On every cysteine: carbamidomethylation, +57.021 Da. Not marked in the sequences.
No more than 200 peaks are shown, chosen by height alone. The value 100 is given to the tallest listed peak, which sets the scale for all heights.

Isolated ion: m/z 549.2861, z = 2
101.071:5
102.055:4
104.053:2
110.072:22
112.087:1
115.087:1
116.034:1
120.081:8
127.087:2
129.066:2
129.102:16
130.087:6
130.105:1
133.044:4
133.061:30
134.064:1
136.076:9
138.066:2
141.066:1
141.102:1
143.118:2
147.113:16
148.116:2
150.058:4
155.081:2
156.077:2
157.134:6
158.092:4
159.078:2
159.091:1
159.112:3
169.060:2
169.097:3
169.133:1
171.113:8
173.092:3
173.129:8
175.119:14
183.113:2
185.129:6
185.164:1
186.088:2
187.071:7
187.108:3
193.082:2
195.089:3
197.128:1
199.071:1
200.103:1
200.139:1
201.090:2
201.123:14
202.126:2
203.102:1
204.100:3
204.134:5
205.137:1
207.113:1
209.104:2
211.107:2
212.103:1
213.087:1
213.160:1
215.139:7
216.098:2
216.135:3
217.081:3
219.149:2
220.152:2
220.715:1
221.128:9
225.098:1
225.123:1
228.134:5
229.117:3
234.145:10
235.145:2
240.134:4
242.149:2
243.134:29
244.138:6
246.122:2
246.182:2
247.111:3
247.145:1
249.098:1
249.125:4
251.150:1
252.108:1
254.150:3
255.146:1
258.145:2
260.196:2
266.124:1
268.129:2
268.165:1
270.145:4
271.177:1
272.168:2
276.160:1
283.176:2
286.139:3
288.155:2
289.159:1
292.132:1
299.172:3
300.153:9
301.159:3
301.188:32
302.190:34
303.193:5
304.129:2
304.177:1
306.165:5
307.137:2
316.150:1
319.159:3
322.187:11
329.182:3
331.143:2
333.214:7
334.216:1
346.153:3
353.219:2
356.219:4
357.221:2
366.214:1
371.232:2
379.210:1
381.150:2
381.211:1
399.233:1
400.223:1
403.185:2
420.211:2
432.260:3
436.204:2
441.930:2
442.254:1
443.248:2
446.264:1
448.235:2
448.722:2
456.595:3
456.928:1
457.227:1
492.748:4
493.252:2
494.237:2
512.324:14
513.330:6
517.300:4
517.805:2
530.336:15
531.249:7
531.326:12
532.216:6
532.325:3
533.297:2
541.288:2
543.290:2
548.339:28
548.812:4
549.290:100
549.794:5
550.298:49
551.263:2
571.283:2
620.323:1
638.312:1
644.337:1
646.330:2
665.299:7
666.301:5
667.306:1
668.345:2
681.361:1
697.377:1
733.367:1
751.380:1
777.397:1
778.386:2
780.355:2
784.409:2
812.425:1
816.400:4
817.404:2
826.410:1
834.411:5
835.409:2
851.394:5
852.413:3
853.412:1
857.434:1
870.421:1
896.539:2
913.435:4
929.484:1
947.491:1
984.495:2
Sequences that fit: {"LAESHQWVK": 0.90}
Modifications: none
Calculated mass: 1096.5665 Da
Precursor mass error: -8.1 ppm
Bond coverage: 7 of 8
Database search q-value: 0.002
Order not shown by the fragments: H5-Q6
Annotation: 147.113 is y1 | 246.182 is y2 | 432.260 is y3 | 697.377 is y5 | 784.409 is y6 | 457.227 is y7 2+ | 984.495 is y8 | 492.748 is y8 2+ | 185.129 is b2 | 129.102 is y1-H2O | 130.087 is y1-NH3 | 543.290 is y4-NH3 | 157.134 is a2 | 549.290 is precursor 2+ | 101.071 is immonium Q | 102.055 is immonium E | 110.072 is immonium H | 159.091 is immonium W | 130.105 is y1-H2O M+1 | 148.116 is y1 M+1 | 493.252 is y8 2+ M+1 | 549.794 is precursor 2+ M+1

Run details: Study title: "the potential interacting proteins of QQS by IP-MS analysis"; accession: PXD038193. The sample derives from Arabidopsis thaliana. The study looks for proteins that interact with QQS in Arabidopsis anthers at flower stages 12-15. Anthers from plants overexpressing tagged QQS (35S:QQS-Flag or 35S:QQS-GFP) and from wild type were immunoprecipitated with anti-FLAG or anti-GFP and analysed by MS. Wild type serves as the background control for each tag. The sample: material: anthers; time: flower stage 12-15; genotype: QQS overexpression (35S:QQS-Flag); extract: anti-FLAG immunoprecipitation. Protein cleavage by trypsin. Instrument: LTQ (fragmentation by HCD).